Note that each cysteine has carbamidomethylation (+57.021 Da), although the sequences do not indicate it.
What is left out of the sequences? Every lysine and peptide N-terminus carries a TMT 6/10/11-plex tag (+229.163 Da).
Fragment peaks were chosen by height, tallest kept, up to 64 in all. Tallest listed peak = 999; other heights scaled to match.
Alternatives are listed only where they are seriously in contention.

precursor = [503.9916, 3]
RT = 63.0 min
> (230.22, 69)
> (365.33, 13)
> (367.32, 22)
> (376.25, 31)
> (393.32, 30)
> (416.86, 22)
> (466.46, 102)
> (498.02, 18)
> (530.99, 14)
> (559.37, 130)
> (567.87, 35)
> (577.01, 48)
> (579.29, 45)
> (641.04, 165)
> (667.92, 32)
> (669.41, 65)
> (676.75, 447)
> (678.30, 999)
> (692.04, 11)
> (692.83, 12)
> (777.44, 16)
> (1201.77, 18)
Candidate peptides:
- YGEVVKK - high
Modified residues: only the fixed ones
Mass error: -0.4 ppm
Explained intensity: 56%
Backbone bonds with an ion: 5 of 6
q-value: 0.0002
Source protein: 60S ribosomal protein L13a (PAPYR_5686, A0ABQ8UI61)
Organism: Paratrimastix pyriformis
Measured neutral mass: 1508.953 Da
Interpreted peaks:
- 678.30: b4
- 466.46: y4^2
- 579.29: b3
- 567.87: b6^2
- 376.25: y1
- 393.32: b1
- 416.86: y3^2
- 367.32: y2^2
- 777.44: b5

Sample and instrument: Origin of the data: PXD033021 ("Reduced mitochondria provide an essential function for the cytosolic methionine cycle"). Species of origin: Paratrimastix pyriformis. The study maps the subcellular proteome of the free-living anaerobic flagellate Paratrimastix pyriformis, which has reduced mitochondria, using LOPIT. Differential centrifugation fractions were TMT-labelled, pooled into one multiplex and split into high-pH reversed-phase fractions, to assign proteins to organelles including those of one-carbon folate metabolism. Enzyme: trypsin. Data were collected with CID fragmentation on Orbitrap Fusion. Fragment m/z values are accurate only to about 0.5.